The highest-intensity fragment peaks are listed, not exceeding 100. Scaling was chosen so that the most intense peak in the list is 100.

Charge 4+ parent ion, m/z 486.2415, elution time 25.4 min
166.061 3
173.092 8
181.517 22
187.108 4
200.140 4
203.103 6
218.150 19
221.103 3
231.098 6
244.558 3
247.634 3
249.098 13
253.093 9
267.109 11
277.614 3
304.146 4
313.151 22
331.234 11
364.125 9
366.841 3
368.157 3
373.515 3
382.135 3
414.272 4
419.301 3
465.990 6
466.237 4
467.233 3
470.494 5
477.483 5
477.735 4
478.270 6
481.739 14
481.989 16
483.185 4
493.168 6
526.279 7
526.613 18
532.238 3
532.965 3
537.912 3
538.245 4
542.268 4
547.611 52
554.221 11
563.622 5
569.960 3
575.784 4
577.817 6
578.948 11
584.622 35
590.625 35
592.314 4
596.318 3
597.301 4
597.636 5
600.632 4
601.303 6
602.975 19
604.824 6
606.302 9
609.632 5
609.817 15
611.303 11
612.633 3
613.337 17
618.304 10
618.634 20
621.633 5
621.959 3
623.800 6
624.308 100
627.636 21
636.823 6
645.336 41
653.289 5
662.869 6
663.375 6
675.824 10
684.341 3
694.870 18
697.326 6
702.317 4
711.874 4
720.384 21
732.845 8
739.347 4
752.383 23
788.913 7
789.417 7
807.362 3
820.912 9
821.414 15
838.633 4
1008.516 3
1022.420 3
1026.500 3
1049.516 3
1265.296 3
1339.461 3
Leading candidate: ATEHDVANRLNENM(+15.99)LAK
Assignment confidence: very strong, 99%
Calculated mass: 1940.9374 Da
Mass error: -0.3 ppm
Cleavages seen: 12 of 16
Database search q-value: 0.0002
Protein's organism: Chlamydomonas reinhardtii
Peak labels: {"b(2)": 173.092, "y(2)-H2O": 200.140, "int TE-CO": 203.103, "y(2)": 218.150, "int TE": 231.098, "int EH-H2O": 249.098, "int HD": 253.093, "int EH": 267.109, "b(5)(2+)": 277.614, "y(3)": 331.234, "int EHD-H2O": 364.125, "int TEH": 368.157, "int EHD": 382.135, "y(4)-CH4SO": 414.272, "y(4)": 478.270, "p-H2O(4+)": 481.739, "p-NH3(4+)": 481.989, "int TEHD": 483.185, "b(14)(3+)": 537.912, "b(14)(3+) isotope": 538.245, "y(14)(3+)": 547.611, "b(5)": 554.221, "y(10)-CH4SO(2+)": 577.817, "y(15)(3+)": 590.625, "y(5)": 592.314, "y(10)-NH3(2+)": 601.303, "y(10)(2+)": 609.817, "b(11)(2+)": 611.303, "y(11)-CH4SO(2+)": 613.337, "y(16)(3+)": 624.308, "y(11)-NH3(2+)": 636.823, "y(11)(2+)": 645.336, "b(6)": 653.289, "y(12)-CH4SO(2+)": 662.869, "y(12)-CH4SO(2+) isotope": 663.375, "b(12)(2+)": 675.824, "y(12)(2+)": 694.870, "y(13)-CH4SO(2+)": 720.384, "b(13)(2+)": 732.845, "y(13)(2+)": 752.383, "y(14)-CH4SO(2+)": 788.913, "y(14)-CH4SO(2+) isotope": 789.417, "y(14)(2+)": 820.912, "y(14)(2+) isotope": 821.414}

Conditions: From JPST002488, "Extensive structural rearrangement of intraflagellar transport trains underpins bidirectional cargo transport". Species sampled: Chlamydomonas reinhardtii. Sample details: strain: CC-4422 (dhc1b-3, mt+); genotype: dhc1b-3 temperature-sensitive dynein-2 heavy chain mutant; material: cilia; treatment: 34 °C for 10 hours, in situ DSSO cross-linking; medium: Tris-acetate-phosphate (TAP); extract: DSSO cross-linked peptides, size exclusion chromatography fraction; fraction: SEC C4. The peptides come from proteins digested with trypsin. Instrument of acquisition: Orbitrap Eclipse.